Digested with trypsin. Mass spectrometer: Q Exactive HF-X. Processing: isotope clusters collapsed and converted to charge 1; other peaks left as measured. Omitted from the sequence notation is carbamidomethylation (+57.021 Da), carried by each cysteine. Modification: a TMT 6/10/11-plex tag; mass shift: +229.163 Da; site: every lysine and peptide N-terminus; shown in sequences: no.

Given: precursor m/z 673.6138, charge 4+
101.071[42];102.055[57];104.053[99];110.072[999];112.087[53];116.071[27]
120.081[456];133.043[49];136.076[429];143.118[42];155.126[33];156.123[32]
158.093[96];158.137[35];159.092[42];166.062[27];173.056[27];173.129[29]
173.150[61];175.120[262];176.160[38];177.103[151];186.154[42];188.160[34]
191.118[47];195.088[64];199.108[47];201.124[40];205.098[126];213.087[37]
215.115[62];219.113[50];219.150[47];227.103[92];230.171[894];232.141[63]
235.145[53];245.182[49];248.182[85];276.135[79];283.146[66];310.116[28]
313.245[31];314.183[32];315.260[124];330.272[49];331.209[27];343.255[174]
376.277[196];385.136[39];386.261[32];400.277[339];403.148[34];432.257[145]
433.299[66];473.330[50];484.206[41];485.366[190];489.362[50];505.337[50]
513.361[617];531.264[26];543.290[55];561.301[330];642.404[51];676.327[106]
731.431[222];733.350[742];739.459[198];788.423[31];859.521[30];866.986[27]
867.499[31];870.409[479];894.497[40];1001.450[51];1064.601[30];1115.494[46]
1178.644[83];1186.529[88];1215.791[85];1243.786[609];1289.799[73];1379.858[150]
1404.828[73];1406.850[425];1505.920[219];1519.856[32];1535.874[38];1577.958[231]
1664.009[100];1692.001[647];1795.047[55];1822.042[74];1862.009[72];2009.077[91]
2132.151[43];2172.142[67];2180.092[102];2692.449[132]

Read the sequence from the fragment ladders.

The neutral mass is 2690.426 Da for the 4+ precursor at m/z 673.6138.

The y-ion series, read from the C-terminus, with a start of 19.018 (water plus a proton):
y1 175.120: +156.102 = R
y2 232.141: +57.021 = G
y3 331.209: +99.068 = V
y4 432.257: +101.048 = T
y5 561.301: +129.044 = E
y6 676.327: +115.026 = D
y7 733.350: +57.023 = G
y8 870.409: +137.059 = H
y9 1001.450: +131.041 = M
y10 1115.494: +114.044 = N
y11 1186.529: +71.035 = A
From the last y ion to the intact peptide (MH+): 1504.90 = a gap, not read here

We read the b series from the N-terminus, starting from a proton (1.007):
b1 343.255: +342.248 = L/I with the terminal +229.16
b2 400.277: +57.022 = G
b3 513.361: +113.084 = L/I
b5 739.459: +226.098 = a mass that would fit E + P
b7 1243.786: +504.327 = a mass that would fit F + K(+229.16)
b8 1406.850: +163.064 = Y
b9 1505.920: +99.070 = V
b? 1822.042: +316.122 = a mass that would fit C(+57.02) + R

That gives LGL[226.098 Da][504.327 Da]YVANMHGDETVGR; these steps do not settle the rest. Any L could be I.

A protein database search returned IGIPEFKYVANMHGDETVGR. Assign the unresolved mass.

226.098 Da is PE, whose residues add up to 226.095.
504.327 Da is FK(+229.16), whose residues add up to 504.326.
The peptide's calculated mass is 2690.426 Da.

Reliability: almost certain, 99%
Peak identities:
110.072  imm H
230.171  intact tag
733.350  y(7)
513.361  b(3)
1243.786  b(7)
870.409  y(8)
120.081  imm F
136.076  imm Y
1406.850  b(8)
400.277  b(2)
561.301  y(5)
175.120  y(1)
731.431  internal PEFK
1505.920  b(9)
739.459  b(5)
485.366  a(3)
343.255  b(1)
432.257  y(4)
315.260  a(1)
676.327  y(6)
104.053  imm M
158.093  y(1)-NH3
227.103  internal PE
1186.529  y(11)
1215.791  a(7)
1822.042  b(12)
195.088  internal HG
232.141  y(2)
215.115  y(2)-NH3
102.055  imm E
543.290  y(5)-H2O
112.087  imm R-NH3
1001.450  y(9)
505.337  internal FK
199.108  internal PE-CO
1115.494  y(10)
201.124  internal TV
894.497  internal PEFKY
403.148  internal GDET
314.183  y(3)-NH3
173.129  internal TV-CO
310.116  internal HGD
173.056  internal GD
331.209  y(3)